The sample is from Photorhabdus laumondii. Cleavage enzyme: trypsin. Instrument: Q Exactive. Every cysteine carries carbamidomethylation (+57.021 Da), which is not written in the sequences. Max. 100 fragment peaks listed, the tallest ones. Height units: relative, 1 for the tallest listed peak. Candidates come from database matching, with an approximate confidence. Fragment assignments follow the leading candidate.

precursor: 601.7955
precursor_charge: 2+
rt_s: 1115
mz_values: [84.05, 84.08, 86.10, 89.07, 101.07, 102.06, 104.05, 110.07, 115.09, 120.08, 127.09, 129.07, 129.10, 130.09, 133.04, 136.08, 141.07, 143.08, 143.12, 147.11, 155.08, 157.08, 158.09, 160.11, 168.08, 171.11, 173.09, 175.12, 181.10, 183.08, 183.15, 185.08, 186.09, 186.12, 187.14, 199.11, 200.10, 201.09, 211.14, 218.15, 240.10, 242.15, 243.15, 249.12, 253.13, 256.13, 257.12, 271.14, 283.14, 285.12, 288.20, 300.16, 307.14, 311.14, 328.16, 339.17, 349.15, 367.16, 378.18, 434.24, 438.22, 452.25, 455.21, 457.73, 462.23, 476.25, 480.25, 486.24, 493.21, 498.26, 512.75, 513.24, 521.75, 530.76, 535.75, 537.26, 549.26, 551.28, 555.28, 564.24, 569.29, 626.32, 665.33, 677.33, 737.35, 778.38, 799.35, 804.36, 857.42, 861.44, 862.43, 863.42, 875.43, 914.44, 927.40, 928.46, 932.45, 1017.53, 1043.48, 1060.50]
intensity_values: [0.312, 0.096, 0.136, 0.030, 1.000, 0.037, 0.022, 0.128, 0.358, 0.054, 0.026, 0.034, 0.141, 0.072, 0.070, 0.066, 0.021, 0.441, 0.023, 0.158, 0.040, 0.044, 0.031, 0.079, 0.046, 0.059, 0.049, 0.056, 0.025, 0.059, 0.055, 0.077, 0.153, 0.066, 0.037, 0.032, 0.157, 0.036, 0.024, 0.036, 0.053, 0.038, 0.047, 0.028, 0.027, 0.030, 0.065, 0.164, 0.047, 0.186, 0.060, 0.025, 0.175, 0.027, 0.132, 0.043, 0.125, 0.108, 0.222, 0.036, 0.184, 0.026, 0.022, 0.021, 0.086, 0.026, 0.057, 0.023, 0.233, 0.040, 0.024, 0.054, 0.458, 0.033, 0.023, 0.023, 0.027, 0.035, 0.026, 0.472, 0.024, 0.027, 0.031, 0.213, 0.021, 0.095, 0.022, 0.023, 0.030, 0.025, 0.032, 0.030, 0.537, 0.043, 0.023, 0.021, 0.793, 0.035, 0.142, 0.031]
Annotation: 147.11 is y1; 307.14 is y2; 378.18 is y3; 493.21 is y4; 564.24 is y5; 677.33 is y6; 339.17 is y6^2; 778.38 is y7; 875.43 is y8; 438.22 is y8^2; 932.45 is y9; 1060.50 is y10; 530.76 is y10^2; 143.08 is b2; 271.14 is b3; 328.16 is b4; 129.10 is y1-H2O; 130.09 is y1-NH3; 857.42 is y8-H2O; 914.44 is y9-H2O; 457.73 is y9-H2O^2; 1043.48 is y10-NH3; 521.75 is y10-H2O^2; 253.13 is b3-H2O; 311.14 is b4-NH3; 115.09 is a2; 243.15 is a3; 300.16 is a4; 127.09 is internal GP-CO; 155.08 is internal GP; 158.09 is internal QG-CO; 171.11 is internal PT-CO; 181.10 is internal PT-H2O; 186.09 is internal QG; 199.11 is internal PT; 200.10 is internal AQ; 256.13 is internal GPT; 257.12 is internal AQG; 283.14 is internal QGP; 498.26 is internal PTLAD; 569.29 is internal PTLADA; 84.05 is Q-NH3 immonium; 84.08 is K-NH3 immonium; 86.10 is L/I immonium; 101.07 is Q immonium; 133.04 is C(cam) immonium
Putative peptide: AAQGPTLADACK
ID confidence: 99%
Competing matches: none in contention
Modifications: only the fixed ones; Calculated mass: 1201.5761 Da; Error: +0.3 ppm; Bonds covered: 10 of 11; From protein: Co-chaperone protein DjlA (djlA, Q7N8V3); Location: 199-210; Stretches of unproven order: none